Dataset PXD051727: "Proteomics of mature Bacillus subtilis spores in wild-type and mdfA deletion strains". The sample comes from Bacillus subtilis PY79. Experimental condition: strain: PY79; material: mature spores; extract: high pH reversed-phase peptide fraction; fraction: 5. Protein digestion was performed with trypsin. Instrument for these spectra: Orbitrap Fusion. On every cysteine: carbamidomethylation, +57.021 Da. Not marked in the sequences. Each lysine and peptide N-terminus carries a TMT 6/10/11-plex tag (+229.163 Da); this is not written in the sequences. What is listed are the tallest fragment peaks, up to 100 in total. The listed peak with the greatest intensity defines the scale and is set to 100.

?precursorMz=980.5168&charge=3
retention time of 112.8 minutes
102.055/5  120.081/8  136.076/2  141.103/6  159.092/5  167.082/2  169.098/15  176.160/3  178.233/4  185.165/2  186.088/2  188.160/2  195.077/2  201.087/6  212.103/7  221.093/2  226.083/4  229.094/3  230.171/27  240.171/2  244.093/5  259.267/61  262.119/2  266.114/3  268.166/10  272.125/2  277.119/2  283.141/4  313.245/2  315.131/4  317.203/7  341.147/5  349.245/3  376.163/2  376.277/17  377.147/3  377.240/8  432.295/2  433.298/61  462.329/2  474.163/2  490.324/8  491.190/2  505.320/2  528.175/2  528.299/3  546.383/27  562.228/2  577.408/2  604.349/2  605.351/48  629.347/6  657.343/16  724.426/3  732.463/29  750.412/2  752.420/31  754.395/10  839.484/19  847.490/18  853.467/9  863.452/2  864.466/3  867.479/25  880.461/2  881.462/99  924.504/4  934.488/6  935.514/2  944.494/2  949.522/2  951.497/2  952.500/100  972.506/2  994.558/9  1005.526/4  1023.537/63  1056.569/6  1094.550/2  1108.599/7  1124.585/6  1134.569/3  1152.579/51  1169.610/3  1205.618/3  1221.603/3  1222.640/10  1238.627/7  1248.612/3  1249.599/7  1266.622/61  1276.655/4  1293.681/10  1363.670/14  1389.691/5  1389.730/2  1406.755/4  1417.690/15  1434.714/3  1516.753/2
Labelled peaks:
y1	376.277
y2	433.298
y3	546.383
y4	732.463
y5	847.490
y6	994.558
y7	1108.599
y8	1222.640
y9	1293.681
y10	1406.755
b1	377.240
b2	490.324
b3	605.351
b4	752.420
b5	881.462
b6	952.500
b7	1023.537
b8	1152.579
b9	1266.622
b10	1363.670
b11	1434.714
y8-NH3	1205.618
y9-NH3	1276.655
y10-NH3	1389.730
b5-H2O	863.452
b6-H2O	934.488
b7-H2O	1005.526
b8-H2O	1134.569
b9-H2O	1248.612
b9-NH3	1249.599
b11-NH3	1417.690
b12-NH3	1516.753
a1	349.245
a2	462.329
a4	724.426
a5	853.467
a6	924.504
a8	1124.585
a9	1238.627
internal-PA-CO	141.103
internal-PA	169.098
internal-AN	186.088
internal-EA	201.087
internal-NP	212.103
internal-EN-H2O	226.083
internal-NN	229.094
internal-EN	244.093
internal-NF	262.119
internal-PAV	268.166
internal-EAA	272.125
internal-FE	277.119
internal-NPA	283.141
internal-AEN	315.131
internal-ENP	341.147
internal-NNF	376.163
internal-NFD	377.147
internal-NNFD	491.190
immonium E	102.055
immonium F	120.081
immonium W	159.092
cleaved tag	230.171
What it could be:
1) FLDFEAAENPAVIANNFDWIGK, 99%
Molecular formula: C132[13C]8H205N29[15N]2O38
Matched intensity: 80%
Cleavages seen: 21 of 21
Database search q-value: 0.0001
From protein: Tyrosine--tRNA ligase 1 (tyrS1, P22326)
Observed mass: 2938.529 Da